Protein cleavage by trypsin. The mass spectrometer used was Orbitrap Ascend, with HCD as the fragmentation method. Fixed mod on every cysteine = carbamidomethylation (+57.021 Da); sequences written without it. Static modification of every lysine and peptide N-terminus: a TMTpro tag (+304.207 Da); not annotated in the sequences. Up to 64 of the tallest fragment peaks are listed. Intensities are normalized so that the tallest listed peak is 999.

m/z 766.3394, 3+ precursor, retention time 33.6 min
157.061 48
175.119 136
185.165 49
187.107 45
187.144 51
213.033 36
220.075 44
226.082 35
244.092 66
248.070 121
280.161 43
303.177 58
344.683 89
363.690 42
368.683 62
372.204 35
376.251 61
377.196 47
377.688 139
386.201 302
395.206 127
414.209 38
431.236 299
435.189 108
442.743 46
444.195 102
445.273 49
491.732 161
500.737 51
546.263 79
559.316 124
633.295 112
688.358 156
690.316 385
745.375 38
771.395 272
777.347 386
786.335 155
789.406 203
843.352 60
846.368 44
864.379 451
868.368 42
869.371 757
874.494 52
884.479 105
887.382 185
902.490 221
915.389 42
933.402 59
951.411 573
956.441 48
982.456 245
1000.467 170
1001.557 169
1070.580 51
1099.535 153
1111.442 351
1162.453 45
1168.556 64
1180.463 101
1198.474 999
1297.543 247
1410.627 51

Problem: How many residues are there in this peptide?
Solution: Residues: 18.

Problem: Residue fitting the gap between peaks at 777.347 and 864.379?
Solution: The peaks are 87.032 apart, matching serine (S) with residue mass 87.032.

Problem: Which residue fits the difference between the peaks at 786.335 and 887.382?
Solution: The residue matching the gap of 101.047 is threonine (T), residue mass 101.048.

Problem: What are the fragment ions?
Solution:
m/z 175.119: y1 +R
m/z 303.177: y2 +Q
m/z 431.236: y3 +Q
m/z 546.263: y4 +D
m/z 633.295: y5 +S
m/z 690.316: y6 +G
m/z 777.347: y7 +S
m/z 864.379: y8 +S
m/z 951.411: y9 +S
m/z 1111.442: y10 +C
m/z 1198.474: y11 +S
m/z 1297.543: y12 +V
m/z 1410.627: y13 +L
m/z 376.251: b1 +A
m/z 786.335: b4 +S[Phospho]NE
m/z 887.382: b5 +T
m/z 1000.467: b6 +L
m/z 1099.535: b7 +V
m/z 414.209: y3-NH3
m/z 846.368: y8-H2O
m/z 933.402: y9-H2O
m/z 1180.463: y11-H2O
m/z 445.273: b2-H3PO4
m/z 559.316: b3-H3PO4
m/z 688.358: b4-H3PO4
m/z 789.406: b5-H3PO4
m/z 869.371: b5-H2O
m/z 902.490: b6-H3PO4
m/z 982.456: b6-H2O
m/z 1001.557: b7-H3PO4
m/z 1168.556: b8-H2O
m/z 187.107: int(VS)
m/z 220.075: int(SC-CO)
m/z 226.082: int(NE-H2O)
m/z 244.092: int(NE)
m/z 248.070: int(SC)

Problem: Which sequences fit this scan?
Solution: AS[Phospho]NETLVSCSSSGSDQQR (99%)

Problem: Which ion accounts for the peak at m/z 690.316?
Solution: m/z 690.316 is identified as y6, representing the last 6 residues (GSDQQR), charge 1+.